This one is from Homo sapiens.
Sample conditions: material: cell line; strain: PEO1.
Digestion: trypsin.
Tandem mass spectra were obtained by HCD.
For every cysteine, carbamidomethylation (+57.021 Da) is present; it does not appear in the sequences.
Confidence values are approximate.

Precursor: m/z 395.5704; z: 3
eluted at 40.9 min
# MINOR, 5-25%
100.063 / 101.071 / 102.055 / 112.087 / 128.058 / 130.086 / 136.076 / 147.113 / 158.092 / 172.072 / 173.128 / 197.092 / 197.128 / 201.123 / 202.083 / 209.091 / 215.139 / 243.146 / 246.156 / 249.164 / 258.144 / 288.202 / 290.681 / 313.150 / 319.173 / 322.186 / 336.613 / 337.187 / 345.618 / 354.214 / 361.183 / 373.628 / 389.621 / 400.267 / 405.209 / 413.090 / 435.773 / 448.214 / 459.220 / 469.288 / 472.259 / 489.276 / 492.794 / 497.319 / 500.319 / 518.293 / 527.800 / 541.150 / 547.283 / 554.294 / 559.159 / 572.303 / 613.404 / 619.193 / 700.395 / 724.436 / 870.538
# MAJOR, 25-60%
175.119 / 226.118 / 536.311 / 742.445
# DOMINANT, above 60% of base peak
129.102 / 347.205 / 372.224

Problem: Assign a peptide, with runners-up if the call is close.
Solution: LSNKELKPQK
Confidence: confident, 99%

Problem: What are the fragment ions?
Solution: Imm-Q (101.07); Imm-E (102.06); y1-H2O (129.10); y1-NH3 (130.09); y1 (147.11); a2 (173.13); b2 (201.12); y2-NH3 (258.14); y3-H2O (354.21); y3 (372.22); y7 2+ (435.77); int(SNKE) (459.22); y8 2+ (492.79); y4 (500.32); y9-NH3 2+ (527.80); y9 2+ (536.31); b5-H2O (554.29); b5 (572.30); y5 (613.40); y6-H2O (724.44); y6 (742.45); y7 (870.54)

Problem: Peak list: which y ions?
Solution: y1, y3, y4, y5, y6, y7, y8 and y9.

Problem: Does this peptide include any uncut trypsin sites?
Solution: Number missed: 1, directly after K4.